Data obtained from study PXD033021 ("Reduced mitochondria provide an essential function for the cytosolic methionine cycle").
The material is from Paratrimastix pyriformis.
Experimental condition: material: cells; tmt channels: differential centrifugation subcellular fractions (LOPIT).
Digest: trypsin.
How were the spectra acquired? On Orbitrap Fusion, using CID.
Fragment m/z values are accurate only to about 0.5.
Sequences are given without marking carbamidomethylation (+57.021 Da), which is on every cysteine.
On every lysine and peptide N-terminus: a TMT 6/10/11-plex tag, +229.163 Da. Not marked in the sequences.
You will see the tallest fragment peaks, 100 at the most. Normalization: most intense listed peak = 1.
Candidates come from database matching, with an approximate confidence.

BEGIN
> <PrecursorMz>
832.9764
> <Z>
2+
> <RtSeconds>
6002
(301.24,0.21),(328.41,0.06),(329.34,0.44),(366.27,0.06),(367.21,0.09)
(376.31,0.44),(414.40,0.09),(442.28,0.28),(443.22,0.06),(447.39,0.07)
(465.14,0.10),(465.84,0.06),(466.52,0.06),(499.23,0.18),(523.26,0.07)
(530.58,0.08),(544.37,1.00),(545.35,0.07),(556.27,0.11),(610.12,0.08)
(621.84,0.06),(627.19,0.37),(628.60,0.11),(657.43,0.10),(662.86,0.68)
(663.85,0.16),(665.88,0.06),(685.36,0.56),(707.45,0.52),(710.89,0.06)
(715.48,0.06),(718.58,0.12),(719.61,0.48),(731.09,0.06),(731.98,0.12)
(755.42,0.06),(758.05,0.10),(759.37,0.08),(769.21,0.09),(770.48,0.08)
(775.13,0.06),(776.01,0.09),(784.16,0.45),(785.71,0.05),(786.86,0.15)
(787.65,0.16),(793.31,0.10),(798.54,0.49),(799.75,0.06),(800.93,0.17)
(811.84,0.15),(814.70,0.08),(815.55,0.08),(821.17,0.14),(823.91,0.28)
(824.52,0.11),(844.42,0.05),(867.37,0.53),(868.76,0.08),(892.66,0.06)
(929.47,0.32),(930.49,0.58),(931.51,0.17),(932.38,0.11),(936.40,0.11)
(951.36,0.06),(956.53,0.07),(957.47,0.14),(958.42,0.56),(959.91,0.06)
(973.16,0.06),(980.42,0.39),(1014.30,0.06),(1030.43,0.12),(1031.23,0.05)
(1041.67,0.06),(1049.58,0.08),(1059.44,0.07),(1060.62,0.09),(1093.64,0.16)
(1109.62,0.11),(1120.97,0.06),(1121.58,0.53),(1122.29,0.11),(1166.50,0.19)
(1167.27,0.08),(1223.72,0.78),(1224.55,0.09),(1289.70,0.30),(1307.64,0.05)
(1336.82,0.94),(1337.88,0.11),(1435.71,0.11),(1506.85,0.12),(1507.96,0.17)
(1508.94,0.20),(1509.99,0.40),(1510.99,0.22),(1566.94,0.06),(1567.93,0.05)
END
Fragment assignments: 301.24 a1, 329.34 b1, 376.31 y1, 414.40 a2, 442.28 b2, 443.22 b2 isotope, 447.39 y2, 499.23 b3, 544.37 y3, 545.35 y3 isotope, 556.27 b4, 657.43 a5, 685.36 b5, 707.45 y4, 798.54 b6, 823.91 p-H2O 2+, 867.37 y5, 958.42 b7, 980.42 y6, 1093.64 a8, 1109.62 y7, 1121.58 b8, 1166.50 y8, 1223.72 y9, 1224.55 y9 isotope, 1289.70 b10, 1336.82 y10, 1337.88 y10 isotope
Peptide call: VIGGEICYPAK, probability 99%
Modified residues: only the fixed ones | Molecular formula: C70[13C]8H127N15[15N]2O20S | Share of listed intensity explained: 51% | Backbone bonds with an ion: 10 of 10 | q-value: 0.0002 | Neutral mass: 1663.938 Da | Residues the ladder does not order: none